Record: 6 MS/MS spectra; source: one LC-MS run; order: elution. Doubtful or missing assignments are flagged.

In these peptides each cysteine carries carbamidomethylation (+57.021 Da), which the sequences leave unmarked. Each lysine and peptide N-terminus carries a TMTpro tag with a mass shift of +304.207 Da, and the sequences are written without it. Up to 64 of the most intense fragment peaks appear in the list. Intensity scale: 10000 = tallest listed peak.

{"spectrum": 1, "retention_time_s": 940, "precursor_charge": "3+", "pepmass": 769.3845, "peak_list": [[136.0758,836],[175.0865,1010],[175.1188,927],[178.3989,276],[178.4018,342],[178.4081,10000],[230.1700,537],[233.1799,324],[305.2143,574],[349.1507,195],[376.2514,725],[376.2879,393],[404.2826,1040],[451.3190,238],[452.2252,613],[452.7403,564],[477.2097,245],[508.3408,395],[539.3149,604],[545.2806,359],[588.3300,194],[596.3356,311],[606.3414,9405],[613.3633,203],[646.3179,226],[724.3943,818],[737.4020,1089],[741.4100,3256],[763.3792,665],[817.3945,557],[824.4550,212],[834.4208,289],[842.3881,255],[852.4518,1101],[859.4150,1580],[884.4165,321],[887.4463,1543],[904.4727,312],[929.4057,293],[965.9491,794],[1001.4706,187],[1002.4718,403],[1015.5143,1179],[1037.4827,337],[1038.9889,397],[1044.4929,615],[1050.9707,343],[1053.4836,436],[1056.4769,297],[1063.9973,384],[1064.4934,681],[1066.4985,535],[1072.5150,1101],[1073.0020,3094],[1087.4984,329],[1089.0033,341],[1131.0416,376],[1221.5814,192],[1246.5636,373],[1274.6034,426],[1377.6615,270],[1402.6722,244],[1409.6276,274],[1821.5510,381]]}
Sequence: unidentified

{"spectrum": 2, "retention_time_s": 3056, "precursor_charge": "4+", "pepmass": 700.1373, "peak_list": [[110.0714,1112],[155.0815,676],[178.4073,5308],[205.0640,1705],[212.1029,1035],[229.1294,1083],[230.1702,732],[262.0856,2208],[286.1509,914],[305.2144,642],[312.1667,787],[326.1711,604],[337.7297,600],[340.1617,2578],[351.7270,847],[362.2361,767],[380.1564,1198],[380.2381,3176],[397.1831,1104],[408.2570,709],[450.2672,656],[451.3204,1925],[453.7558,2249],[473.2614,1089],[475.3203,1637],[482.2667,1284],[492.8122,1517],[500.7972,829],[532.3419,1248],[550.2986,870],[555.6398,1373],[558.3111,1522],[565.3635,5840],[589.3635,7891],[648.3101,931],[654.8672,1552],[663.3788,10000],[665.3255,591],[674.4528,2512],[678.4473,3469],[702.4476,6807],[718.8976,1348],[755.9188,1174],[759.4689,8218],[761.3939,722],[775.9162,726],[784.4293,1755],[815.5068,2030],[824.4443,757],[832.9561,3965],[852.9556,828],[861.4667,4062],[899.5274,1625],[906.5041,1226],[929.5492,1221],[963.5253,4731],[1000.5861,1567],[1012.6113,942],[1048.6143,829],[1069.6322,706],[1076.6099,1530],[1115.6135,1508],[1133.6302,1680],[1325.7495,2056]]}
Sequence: unassigned

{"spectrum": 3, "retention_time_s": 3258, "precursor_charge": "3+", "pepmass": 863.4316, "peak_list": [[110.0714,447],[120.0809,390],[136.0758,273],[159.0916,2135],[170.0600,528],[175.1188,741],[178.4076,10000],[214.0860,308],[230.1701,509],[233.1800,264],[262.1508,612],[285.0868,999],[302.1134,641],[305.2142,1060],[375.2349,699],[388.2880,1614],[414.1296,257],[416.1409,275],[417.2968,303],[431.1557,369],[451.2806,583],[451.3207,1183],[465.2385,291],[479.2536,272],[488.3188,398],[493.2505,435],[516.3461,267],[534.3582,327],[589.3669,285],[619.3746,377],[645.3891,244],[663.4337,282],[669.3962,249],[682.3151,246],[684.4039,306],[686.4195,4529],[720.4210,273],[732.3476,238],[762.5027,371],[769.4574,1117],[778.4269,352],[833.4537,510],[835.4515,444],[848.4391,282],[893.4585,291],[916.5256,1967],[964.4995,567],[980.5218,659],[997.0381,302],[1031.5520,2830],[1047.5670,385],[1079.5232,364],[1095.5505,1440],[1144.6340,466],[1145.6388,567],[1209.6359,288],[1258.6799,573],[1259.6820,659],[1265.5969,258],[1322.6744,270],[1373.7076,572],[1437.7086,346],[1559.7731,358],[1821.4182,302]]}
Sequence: none found

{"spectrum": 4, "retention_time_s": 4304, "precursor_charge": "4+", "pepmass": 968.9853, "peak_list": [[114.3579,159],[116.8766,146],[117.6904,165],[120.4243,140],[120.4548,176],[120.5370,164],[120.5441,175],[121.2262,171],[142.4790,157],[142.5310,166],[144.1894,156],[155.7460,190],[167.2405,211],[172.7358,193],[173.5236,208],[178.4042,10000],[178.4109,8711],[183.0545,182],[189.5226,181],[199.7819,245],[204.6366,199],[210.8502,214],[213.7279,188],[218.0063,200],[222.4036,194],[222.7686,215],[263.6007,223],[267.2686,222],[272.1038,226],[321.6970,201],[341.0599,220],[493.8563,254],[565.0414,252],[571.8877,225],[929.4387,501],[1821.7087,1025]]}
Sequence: not identified

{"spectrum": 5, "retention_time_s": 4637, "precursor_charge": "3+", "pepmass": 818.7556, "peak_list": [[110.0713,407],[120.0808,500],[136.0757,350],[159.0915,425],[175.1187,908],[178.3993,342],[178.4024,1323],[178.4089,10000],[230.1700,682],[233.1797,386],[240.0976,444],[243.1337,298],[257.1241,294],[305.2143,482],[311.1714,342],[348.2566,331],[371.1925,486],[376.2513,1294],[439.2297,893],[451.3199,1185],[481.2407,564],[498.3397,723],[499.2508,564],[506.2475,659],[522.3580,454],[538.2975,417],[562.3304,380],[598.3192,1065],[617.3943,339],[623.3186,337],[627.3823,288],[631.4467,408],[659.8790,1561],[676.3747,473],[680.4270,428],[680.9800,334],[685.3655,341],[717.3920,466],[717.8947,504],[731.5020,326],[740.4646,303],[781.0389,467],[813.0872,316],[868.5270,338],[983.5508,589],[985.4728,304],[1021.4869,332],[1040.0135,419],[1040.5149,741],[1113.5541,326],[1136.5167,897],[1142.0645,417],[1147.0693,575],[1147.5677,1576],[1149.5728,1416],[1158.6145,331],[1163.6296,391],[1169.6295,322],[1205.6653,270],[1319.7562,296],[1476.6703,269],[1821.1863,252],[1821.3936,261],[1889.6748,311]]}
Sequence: no confident match

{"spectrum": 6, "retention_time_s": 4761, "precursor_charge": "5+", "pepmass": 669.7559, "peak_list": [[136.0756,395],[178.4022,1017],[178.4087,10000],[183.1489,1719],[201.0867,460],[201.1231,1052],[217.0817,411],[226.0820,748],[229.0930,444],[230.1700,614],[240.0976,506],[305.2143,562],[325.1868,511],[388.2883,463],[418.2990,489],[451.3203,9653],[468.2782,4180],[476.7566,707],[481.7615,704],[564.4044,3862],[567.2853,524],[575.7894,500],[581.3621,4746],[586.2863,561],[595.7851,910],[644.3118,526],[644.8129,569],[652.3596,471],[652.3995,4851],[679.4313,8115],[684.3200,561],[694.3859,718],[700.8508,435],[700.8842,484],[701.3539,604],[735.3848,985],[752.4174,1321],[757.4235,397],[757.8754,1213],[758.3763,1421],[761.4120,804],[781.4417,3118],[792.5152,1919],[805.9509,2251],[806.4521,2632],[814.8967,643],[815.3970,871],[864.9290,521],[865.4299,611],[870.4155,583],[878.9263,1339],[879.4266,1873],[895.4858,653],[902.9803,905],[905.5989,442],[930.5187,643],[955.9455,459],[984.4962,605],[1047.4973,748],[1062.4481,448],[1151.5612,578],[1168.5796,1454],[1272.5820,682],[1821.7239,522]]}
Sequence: none found

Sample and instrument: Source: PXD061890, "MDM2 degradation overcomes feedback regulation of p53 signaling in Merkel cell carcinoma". The specimen is from Homo sapiens. Proteins were digested with trypsin. Spectra from Orbitrap Fusion Lumos, fragmentation method HCD.